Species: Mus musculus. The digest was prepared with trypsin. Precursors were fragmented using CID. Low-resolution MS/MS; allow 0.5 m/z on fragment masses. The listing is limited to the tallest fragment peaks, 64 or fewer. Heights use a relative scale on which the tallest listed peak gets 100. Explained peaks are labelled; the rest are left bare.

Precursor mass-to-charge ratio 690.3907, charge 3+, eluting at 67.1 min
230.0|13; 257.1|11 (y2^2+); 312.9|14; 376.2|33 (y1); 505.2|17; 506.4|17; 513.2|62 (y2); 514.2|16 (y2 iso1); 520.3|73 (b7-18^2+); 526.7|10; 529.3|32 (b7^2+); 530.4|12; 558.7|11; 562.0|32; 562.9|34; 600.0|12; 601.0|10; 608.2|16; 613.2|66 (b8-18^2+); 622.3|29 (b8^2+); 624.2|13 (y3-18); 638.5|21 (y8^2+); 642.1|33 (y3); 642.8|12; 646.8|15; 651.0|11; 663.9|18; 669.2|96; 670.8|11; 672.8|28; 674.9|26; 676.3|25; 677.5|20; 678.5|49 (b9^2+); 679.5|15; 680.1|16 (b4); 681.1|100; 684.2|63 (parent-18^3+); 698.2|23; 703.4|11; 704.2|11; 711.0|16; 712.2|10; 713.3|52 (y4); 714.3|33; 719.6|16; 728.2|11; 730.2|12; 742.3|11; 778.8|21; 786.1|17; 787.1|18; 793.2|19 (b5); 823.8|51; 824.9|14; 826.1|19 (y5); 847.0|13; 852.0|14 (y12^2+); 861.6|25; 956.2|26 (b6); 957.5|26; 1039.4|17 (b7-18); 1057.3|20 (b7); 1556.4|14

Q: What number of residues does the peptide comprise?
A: It has 13 residues.

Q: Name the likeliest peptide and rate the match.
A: [TMT6plex]-HEALLYTWLAEHK[TMT6plex] [high]

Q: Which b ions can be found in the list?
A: b4, b5, b6, b7, b8 and b9.

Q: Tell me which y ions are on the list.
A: y1, y2, y3, y4, y5, y8 and y12.

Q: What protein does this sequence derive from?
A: Cytoplasmic dynein 1 heavy chain 1 (Dync1h1, Q9JHU4), residues 2575 to 2587.